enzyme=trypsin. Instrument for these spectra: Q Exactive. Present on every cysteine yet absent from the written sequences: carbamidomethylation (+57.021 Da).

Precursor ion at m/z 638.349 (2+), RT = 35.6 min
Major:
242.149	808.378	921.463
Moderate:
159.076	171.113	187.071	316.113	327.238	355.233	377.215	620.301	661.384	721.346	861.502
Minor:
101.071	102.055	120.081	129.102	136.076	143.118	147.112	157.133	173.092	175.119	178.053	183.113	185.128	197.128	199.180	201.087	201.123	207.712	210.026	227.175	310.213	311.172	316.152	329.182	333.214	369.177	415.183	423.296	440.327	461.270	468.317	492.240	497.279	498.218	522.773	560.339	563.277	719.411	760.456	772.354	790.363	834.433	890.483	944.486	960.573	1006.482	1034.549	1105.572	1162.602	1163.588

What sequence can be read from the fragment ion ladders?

The 2+ precursor ion, m/z 638.349, has neutral mass 1274.683 Da.

y-ion series, C-terminus onward, starting at 19.018 (water plus a proton):
y1 175.119: +156.101 = R
y3 377.215: +202.096 = a gap that could be A + M, or T + T
y4 492.240: +115.025 = D
y5 563.277: +71.037 = A
y6 620.301: +57.024 = G
y7 721.346: +101.045 = T
y8 808.378: +87.032 = S
y9 921.463: +113.085 = L/I
y10 1034.549: +113.086 = L/I
y? 1162.602: +128.053 = a gap that could be Q, or A + G
Intact peptide (MH+) less the final y ion: 113.09 = L/I

Take a proton (1.007) as the start and read the b series from the N-terminus:
b2 171.113: +170.106 = a gap that could be A + V, or G + L/I
b3 242.149: +71.036 = A
b4 355.233: +113.084 = L/I
b5 468.317: +113.084 = L/I

The complement of y 1162.602 lies 57.02 from b 171.113: G

These steps get as far as LGALLSTGAD[gap 202.096]R, leaving the gaps open. Mass does not tell L from I, so L stands for either.

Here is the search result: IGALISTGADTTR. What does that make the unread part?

- TT: calculated 202.095, observed 202.096
Total: 1274.683 Da calculated, 1274.683 Da from the precursor.

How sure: secure, 99%
Assignments: 143.118 is a2+ | 157.133 is internal-AL-CO | 159.076 is internal-TG | 171.113 is b2+ | 175.119 is y1+ | 183.113 is internal-IS-H2O | 185.128 is internal-AL | 199.180 is internal-LI-CO | 201.123 is internal-IS | 227.175 is internal-LI | 242.149 is b3+ | 327.238 is a4+ | 355.233 is b4+ | 377.215 is y3+ | 468.317 is b5+ | 492.240 is y4+ | 563.277 is y5+ | 620.301 is y6+ | 721.346 is y7+ | 790.363 is y8-H2O+ | 808.378 is y8+ | 921.463 is y9+ | 1034.549 is y10+ | 1162.602 is y12+
Probably co-isolated: DAEVTVTVQSVK [z=2] - 147.112 is y1+ | 187.071 is b2+ | 316.113 is b3+ | 333.214 is y3+ | 415.183 is b4+ | 461.270 is y4+ | 560.339 is y5+ | 661.384 is y6+ | 760.456 is y7+ | 861.502 is y8+ | 960.573 is y9+